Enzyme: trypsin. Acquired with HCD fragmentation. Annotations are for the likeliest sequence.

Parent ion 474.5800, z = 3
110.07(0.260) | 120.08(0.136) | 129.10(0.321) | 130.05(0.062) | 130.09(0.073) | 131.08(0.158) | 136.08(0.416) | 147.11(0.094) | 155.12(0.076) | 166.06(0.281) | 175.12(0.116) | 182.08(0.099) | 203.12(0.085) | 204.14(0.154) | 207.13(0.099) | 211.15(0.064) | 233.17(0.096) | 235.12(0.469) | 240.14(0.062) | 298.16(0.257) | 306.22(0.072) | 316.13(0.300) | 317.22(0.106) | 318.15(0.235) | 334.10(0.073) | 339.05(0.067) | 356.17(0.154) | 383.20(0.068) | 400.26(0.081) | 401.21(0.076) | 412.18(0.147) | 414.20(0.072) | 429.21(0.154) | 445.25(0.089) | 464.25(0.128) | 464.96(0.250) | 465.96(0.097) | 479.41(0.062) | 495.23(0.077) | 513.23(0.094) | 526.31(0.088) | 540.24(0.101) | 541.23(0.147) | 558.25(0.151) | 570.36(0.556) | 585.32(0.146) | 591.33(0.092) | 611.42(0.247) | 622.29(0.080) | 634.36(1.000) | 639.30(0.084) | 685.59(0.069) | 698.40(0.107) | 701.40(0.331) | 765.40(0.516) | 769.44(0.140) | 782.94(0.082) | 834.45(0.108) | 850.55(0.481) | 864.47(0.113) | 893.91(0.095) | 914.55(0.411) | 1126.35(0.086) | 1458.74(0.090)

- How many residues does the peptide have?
  14 amino acid residues.

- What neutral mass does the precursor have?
  M = (m/z − 1.00728) × 3 = 1420.718 Da.

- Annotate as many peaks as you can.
  147.11 = y1 | 204.14 = y2 | 317.22 = y3 | 464.25 = y4 | 634.36 = y6 | 765.40 = y7 | 383.20 = y7++ | 864.47 = y8 | 316.13 = b4 | 429.21 = b5 | 558.25 = b6 | 129.10 = y1-H2O | 130.09 = y1-NH3 | 400.26 = y4-CH4SO | 570.36 = y6-CH4SO | 701.40 = y7-CH4SO | 412.18 = b5-NH3 | 540.24 = b6-H2O | 541.23 = b6-NH3 | 639.30 = b7-H2O | 401.21 = a5 | 318.15 = GLM(+15.99) internal | 414.20 = GNLE internal

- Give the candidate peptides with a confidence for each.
  SGGNLEVMGLM(+15.99)LGK 99%

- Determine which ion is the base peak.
  mz=634.36; ion=y6; description=the last 6 residues (GLMLGK), charge 1+